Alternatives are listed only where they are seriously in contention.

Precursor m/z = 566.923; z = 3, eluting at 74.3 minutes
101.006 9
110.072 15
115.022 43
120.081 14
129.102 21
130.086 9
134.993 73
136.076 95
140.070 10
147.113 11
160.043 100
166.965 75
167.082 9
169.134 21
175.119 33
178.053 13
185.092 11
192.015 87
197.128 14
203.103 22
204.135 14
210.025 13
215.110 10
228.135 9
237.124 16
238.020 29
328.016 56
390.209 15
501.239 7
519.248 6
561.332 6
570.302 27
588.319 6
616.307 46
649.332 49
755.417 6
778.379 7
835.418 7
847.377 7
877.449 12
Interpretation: GGLYGGPSYCGAPT[+27.9949]SQR
Chance of being right: 0.35
Peak annotations:
  175.119 y1 +R
  390.209 y3 +SQ
  519.248 y4 +T[+27.9949]
  616.307 y5 +P
  847.377 y8 +CGA
  228.135 b3 +GGL
  501.239 y4-H2O
  136.076 Y immonium

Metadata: The digest was prepared with trypsin. Data acquired on Q Exactive HF.